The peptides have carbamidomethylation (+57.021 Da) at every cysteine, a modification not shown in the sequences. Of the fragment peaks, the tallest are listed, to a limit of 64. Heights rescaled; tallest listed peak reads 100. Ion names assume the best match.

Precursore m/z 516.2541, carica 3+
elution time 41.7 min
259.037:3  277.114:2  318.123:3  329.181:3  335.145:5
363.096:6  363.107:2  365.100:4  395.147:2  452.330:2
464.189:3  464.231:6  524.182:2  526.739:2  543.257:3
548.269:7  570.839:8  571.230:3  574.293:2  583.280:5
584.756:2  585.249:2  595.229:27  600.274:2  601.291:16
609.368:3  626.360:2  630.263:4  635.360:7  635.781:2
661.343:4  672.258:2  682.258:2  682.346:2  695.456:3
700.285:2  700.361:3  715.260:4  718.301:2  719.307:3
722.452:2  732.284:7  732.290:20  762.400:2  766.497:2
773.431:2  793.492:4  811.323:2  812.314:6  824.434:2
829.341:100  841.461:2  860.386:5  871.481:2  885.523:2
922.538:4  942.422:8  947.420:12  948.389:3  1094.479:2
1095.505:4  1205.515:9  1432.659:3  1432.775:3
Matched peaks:
464.231: y4
583.280: y5-H2O
601.291: y5
682.346: y6-H2O
700.361: y6
860.386: y7
947.420: y8
1094.479: y9
1205.515: y10-H2O
Assignment: IPLEFSCVHSETK (confidence 99%)
Theoretical neutral mass: 1545.7497 Da; Mass error: -6.0 ppm; Intensity explained: 16%; Bonds covered: 6 of 12; Observed mass: 1545.740 Da
Probably mixed in: CDSLQIPHMECR (3+), giving y2 335.145, b3 363.096, y3 464.189, y4 595.229, y5 732.284, y6 829.341, y7 942.422

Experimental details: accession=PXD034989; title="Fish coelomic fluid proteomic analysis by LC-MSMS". Digestion: trypsin. The spectra were recorded on timsTOF Pro.